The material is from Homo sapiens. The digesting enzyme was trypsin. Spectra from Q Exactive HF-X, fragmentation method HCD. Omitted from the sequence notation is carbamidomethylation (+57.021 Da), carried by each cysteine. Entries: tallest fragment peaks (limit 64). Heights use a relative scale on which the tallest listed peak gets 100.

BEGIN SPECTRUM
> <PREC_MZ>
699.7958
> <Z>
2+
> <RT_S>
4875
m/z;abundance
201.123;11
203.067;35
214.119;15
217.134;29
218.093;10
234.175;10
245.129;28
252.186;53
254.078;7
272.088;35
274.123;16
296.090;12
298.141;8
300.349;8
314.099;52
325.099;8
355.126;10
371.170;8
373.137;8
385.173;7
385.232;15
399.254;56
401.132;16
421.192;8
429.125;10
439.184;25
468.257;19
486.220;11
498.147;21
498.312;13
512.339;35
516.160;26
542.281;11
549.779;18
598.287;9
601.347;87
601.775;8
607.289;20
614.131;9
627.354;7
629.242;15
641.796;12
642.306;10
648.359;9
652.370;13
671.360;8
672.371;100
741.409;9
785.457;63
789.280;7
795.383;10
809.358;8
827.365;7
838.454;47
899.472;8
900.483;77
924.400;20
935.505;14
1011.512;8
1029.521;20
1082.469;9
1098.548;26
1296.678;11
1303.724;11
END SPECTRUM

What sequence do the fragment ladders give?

The precursor has m/z 699.7958 and charge 2+, which gives a neutral mass of 1397.577 Da.

Starting from water plus a proton (19.018), the y series reads from the C-terminus:
y? 252.186: +233.168 = a gap that this step does not resolve
y? 399.254: +147.068 = F
y? 512.339: +113.085 = L/I
y? 672.371: +160.032 = C(+57.02)
y? 785.457: +113.086 = L/I
y? 900.483: +115.026 = D
y? 1029.521: +129.038 = E
Remaining mass between the last y ion and MH+: 369.06 = a gap that this step does not resolve

b-ion series, N-terminus onward, starting at 1.007 (a proton):
b2 203.067: +202.060 = possibly A + M, or D + S (order not shown)
b? 614.131: +411.064 = a gap that this step does not resolve

Given the precursor mass, the b ion at 203.067 and the y ion at 1029.521 break bonds that are 167.00 apart: S(+79.97)

The steps fix <202.060>S[Phospho]EDLCLF<233.168>, where a mass stands for residues that they leave open. Leu and Ile weigh the same, so both are written L.

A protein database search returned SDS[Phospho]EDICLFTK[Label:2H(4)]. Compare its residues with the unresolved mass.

SD accounts for the 202.060 gap (calc. 202.059).
TK[Label:2H(4)] accounts for the 233.168 gap (calc. 233.168).
Total: 1397.572 Da calculated, 1397.577 Da from the precursor.

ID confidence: 99%
Marked peaks: 203.067 [b2] | 234.175 [y2-H2O] | 252.186 [y2] | 272.088 [b3-H3PO4] | 274.123 [int IC] | 399.254 [y3] | 401.132 [b4-H3PO4] | 421.192 [int CLF] | 512.339 [y4] | 516.160 [b5-H3PO4] | 549.779 [y9-H3PO4++] | 607.289 [y10-H3PO4++] | 614.131 [b5] | 629.242 [b6-H3PO4] | 672.371 [y5] | 785.457 [y6] | 789.280 [b7-H3PO4] | 900.483 [y7] | 1011.512 [y8-H2O] | 1029.521 [y8] | 1098.548 [y9-H3PO4]